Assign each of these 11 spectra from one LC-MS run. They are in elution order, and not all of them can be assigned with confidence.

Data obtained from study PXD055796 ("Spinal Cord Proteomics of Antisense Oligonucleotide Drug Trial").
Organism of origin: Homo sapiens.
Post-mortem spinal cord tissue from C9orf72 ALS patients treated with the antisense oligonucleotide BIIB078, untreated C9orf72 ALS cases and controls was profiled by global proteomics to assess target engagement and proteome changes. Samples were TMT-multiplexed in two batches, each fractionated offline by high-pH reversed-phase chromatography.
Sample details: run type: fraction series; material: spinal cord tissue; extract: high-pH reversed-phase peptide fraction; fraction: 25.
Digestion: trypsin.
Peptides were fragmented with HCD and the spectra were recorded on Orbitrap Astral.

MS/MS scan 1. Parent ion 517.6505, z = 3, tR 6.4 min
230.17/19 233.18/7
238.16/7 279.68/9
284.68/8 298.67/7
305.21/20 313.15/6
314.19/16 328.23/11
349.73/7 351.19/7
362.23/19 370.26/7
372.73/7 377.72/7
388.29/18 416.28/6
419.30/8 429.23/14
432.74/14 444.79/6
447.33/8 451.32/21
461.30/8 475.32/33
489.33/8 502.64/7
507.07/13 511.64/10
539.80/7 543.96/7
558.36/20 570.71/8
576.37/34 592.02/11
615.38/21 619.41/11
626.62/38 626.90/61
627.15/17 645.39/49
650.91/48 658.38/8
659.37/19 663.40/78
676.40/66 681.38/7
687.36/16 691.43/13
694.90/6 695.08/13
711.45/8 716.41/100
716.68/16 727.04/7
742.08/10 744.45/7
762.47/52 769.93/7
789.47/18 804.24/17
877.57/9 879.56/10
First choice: [+304.2071]-GLTSVIN[-17.0265]QK[+304.2071]
Confidence: 0.50
Could also be: [+304.2071]-GLTSVINQ[-17.0265]K[+304.2071] - 0.20
Localization is not certain.
Matched peaks (best match): whole tag at 305.21, b1 at 362.23, a2 at 447.33, y1 at 451.32, b2 at 475.32, precursor-18^3 at 511.64, b3-18 at 558.36, b3 at 576.37, b4-18 at 645.39, y3-18 at 658.38, y3-17 at 659.37, b4 at 663.40, y3 at 676.40, b5-18 at 744.45, b5 at 762.47, y4 at 789.47

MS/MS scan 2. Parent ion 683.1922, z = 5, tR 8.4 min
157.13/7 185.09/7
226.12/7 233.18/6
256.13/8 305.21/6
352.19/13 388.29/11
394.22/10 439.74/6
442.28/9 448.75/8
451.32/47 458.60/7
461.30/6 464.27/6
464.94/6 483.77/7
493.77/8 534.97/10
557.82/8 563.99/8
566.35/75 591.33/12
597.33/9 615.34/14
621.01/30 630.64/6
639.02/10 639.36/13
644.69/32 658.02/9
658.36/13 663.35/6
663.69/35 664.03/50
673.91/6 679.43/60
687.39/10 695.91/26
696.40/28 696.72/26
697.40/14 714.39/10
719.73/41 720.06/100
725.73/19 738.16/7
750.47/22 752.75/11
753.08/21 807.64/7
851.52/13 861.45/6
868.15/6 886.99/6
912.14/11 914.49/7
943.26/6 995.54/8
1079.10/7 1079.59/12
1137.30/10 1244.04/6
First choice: [+304.2071]-HFNTGPK[+304.2071]PNSTAAGVSVIATTALDK[+304.2071] via the M+2 peak
Confidence: 0.98
Monoisotopic mass: 3408.9187 Da; Bond coverage: 15 of 24
Matched peaks: TGP internal at 256.13, whole tag at 305.21, b3^2 at 352.19, b1 at 442.28, y1 at 451.32, b7^3 at 464.27, y2 at 566.35, b11^3 at 597.33, b12^3 at 621.01, b13^3 at 644.69, b14^3 at 663.69, b14^3 13C at 664.03, y3 at 679.43, b7-17^2 at 687.39, b7^2 at 695.91, b15^3 at 696.72, b16^3 at 725.73, y4 at 750.47, y5 at 851.52, b5 at 861.45, b11-17^2 at 886.99, b16-18^2 at 1079.10, b16-17^2 at 1079.59

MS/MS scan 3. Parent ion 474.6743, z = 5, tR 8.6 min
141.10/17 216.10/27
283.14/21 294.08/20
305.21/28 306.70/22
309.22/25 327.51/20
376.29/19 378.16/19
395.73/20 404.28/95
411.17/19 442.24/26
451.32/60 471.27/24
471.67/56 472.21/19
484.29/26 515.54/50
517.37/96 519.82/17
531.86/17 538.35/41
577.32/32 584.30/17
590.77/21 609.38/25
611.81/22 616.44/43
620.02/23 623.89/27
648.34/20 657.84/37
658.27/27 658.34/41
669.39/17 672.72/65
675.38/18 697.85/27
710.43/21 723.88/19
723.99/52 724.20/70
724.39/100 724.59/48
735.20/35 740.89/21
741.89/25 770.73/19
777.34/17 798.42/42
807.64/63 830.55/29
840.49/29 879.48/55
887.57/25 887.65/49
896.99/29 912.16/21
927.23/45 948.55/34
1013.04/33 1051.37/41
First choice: [+304.2071]-VIVVGNPANTNC[+57.0215]LTASK[+304.2071] via the M+3 peak
Confidence: 0.99
Monoisotopic mass: 2365.3285 Da; Bond coverage: 8 of 16
Matched peaks: NPA internal at 283.14, whole tag at 305.21, a1 at 376.29, b1 at 404.28, y1 at 451.32, b2 at 517.37, y2 at 538.35, y3 at 609.38, b3 at 616.44, y9-17^2 at 648.34, y4 at 710.43, y11^2 at 740.89

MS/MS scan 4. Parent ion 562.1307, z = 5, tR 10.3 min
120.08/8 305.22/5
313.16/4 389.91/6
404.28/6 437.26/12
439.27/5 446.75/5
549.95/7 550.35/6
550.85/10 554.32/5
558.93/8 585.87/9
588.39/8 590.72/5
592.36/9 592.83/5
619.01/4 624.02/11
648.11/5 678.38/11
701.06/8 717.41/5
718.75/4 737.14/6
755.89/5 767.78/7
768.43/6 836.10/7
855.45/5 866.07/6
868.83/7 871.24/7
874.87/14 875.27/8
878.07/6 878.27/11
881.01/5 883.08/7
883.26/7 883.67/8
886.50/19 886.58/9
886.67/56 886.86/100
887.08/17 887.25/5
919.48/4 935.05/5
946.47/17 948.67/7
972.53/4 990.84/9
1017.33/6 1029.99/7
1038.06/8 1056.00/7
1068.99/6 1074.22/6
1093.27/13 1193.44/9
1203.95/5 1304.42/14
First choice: [+304.2071]-VTSIADRLNVDFALIHK[+304.2071]ER via the M+1 peak
Confidence: 0.60
Matched peaks: imm F at 120.08, b1 at 404.28, y4^2 at 437.26, y6^2 at 550.35, y6^2 13C at 550.85, y7^2 at 585.87, b3 at 592.36, y15^3 at 701.06, y17^3 at 767.78

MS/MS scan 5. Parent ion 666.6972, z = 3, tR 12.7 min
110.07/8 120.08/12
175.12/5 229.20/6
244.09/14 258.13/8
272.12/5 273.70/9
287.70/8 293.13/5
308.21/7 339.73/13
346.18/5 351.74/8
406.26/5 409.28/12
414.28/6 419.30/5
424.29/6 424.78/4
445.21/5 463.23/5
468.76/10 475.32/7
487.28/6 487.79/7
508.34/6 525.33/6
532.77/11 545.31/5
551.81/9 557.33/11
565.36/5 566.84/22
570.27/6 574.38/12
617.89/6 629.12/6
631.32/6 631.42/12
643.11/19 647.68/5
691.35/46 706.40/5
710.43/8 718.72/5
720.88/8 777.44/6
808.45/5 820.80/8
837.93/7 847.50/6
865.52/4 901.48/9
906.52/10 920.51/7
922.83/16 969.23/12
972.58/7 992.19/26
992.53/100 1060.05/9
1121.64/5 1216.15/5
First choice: unidentified

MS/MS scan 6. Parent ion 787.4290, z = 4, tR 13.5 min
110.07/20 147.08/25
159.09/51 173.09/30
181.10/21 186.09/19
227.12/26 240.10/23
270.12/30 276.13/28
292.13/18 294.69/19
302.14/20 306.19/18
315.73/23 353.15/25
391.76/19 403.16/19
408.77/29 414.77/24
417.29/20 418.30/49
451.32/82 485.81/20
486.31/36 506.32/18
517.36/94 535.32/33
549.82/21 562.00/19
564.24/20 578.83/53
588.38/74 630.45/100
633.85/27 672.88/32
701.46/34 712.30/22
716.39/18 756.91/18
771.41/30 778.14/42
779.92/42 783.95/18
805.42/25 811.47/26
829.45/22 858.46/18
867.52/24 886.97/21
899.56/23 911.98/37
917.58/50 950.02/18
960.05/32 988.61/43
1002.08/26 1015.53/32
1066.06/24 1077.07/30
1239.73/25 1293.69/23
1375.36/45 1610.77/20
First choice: [+304.2071]-LVLWTAEEQGGVGAFQYYQLHK[+304.2071] via the M+1 peak
Confidence: 0.90
Monoisotopic mass: 3144.6894 Da; Bond coverage: 10 of 21
Matched peaks: imm H at 110.07, imm W at 159.09, GAF internal at 276.13, y2^2 at 294.69, b1 at 418.30, y1 at 451.32, b2 at 517.36, y2 at 588.38, b3 at 630.45, y7-17^2 at 633.85, y3 at 701.46, y10-17^2 at 771.41, y10^2 at 779.92, y11^2 at 829.45, b5-18 at 899.56, b5 at 917.58, b6 at 988.61

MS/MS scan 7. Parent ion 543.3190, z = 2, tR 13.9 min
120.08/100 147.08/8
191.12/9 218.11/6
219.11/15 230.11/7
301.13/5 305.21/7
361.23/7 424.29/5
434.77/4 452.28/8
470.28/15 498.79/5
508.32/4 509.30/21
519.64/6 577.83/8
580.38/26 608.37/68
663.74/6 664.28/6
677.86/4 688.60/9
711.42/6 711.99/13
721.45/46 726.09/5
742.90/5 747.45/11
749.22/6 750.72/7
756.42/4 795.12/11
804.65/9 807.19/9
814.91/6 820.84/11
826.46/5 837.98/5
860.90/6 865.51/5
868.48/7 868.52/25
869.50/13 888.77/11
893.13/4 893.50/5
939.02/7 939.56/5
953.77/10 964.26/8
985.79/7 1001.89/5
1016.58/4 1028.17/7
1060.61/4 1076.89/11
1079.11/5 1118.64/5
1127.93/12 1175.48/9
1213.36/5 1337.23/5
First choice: [+304.2071]-FGVIFAGA
Confidence: 0.99
Monoisotopic mass: 1084.6242 Da; Bond coverage: 6 of 7
Matched peaks: imm F at 120.08, y2 at 147.08, FA-28 internal at 191.12, y3 at 218.11, FA internal at 219.11, whole tag at 305.21, a1 at 424.29, b1 at 452.28, b2 at 509.30, a3 at 580.38, b3 at 608.37, b4 at 721.45, b5 at 868.52, b6 at 939.56

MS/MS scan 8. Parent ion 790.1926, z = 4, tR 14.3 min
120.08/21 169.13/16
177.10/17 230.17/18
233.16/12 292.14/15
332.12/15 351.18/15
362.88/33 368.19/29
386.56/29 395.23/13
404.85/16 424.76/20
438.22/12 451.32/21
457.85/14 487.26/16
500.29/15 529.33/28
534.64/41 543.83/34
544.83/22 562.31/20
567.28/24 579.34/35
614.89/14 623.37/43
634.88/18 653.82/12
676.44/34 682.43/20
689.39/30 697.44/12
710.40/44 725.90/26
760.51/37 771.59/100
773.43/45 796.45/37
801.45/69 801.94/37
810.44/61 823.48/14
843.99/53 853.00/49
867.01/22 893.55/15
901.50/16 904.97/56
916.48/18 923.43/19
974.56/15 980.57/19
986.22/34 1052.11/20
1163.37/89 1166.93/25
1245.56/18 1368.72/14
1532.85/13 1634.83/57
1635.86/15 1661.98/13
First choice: [+304.2071]-AK[+304.2071]YDAIFDSLSPVNGFLSGDK[+304.2071] via the M+1 peak
Confidence: 0.85
Monoisotopic mass: 3155.7325 Da; Bond coverage: 9 of 20
Matched peaks: imm F at 120.08, PVNG internal at 368.19, y1 at 451.32, b4^2 at 543.83, y8-18^2 at 562.31, b5^2 at 579.34, y3 at 623.37, y4 at 710.40, b9-18^2 at 801.45, b9-17^2 at 801.94, b9^2 at 810.44, y5 at 823.48, b10^2 at 867.01, b11-18^2 at 901.50, b8 at 1532.85

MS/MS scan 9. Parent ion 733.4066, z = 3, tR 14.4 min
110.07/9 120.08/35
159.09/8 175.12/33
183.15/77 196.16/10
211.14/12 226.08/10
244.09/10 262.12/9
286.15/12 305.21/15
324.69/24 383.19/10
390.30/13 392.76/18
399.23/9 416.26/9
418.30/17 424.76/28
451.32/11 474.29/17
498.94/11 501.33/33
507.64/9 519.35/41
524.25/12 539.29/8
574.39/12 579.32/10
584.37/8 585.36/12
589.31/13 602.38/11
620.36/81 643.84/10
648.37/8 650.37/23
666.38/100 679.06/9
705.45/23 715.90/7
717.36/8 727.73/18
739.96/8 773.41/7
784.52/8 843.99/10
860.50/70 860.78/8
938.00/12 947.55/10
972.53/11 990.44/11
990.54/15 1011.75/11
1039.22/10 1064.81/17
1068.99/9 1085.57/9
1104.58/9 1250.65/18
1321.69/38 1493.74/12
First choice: [+304.2071]-ITM[+15.9949]PIAFNEPLSFLQR via the M+1 peak
Confidence: 0.99
Monoisotopic mass: 2196.1938 Da; Bond coverage: 9 of 15
Matched peaks: imm F at 120.08, y1 at 175.12, PI-28 internal at 183.15, PI internal at 211.14, NE-18 internal at 226.08, NE internal at 244.09, FN internal at 262.12, y2-17 at 286.15, whole tag at 305.21, a1 at 390.30, y3-17 at 399.23, y3 at 416.26, b1 at 418.30, b2-18 at 501.33, b2 at 519.35, b3-64 at 602.38, b3-18 at 648.37, y5 at 650.37, b3 at 666.38, y7 at 860.50, b6 at 947.55, y8-17 at 972.53, y9-18 at 1085.57, y10 at 1250.65, y11 at 1321.69

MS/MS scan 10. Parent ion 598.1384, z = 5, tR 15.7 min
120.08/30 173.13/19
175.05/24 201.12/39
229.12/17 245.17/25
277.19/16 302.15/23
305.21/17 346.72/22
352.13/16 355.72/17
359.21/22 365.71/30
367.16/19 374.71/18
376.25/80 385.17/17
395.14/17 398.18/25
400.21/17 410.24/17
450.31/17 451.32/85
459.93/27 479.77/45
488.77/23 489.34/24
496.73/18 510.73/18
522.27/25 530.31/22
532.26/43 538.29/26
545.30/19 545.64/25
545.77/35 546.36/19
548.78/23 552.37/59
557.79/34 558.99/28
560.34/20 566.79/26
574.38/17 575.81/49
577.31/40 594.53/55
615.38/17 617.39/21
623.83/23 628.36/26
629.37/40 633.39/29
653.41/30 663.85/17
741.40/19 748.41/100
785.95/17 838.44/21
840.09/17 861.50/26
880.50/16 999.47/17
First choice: [+304.2071]-ALGSDLDSSLASLVGNLGISGTTTK[+304.2071] via the M+1 peak
Confidence: 0.90
Monoisotopic mass: 2984.6527 Da; Bond coverage: 9 of 24
Matched peaks: whole tag at 305.21, b1 at 376.25, y1 at 451.32, b2 at 489.34, b3 at 546.36, y2 at 552.37, precursor-17^5 at 594.53, b4-18 at 615.38, b4 at 633.39, y3 at 653.41, b5 at 748.41, b6 at 861.50, y6-18 at 880.50

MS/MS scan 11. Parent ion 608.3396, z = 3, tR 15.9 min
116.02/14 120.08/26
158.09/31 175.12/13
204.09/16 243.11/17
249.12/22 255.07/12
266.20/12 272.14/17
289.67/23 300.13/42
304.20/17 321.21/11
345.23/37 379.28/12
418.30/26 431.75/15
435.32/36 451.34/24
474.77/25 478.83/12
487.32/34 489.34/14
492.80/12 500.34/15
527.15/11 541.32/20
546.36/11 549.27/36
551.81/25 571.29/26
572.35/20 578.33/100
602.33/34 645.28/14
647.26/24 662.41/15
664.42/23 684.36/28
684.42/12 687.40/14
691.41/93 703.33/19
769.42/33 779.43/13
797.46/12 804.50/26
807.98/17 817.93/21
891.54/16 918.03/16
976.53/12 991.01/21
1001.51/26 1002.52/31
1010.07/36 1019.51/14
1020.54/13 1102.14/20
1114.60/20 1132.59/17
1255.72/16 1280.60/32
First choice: [+304.2071]-LC[+57.0215]LISTFLED[-18.0106]GIR
Confidence: 0.55
Could also be: [+304.2071]-LC[+57.0215]LISTFLE[-18.0106]DGIR - 0.35
Localization is not certain.
Matched peaks (best match): imm F at 120.08, y1-17 at 158.09, y1 at 175.12, y3 at 345.23, b1 at 418.30, y5 at 571.29, b2 at 578.33, precursor-18^3 at 602.33, y6 at 684.36, b3 at 691.41, b4 at 804.50, b5 at 891.54, y9-18 at 1001.51, y9-18 13C at 1002.52, y9 at 1019.51, y10-18 at 1114.60, y10 at 1132.59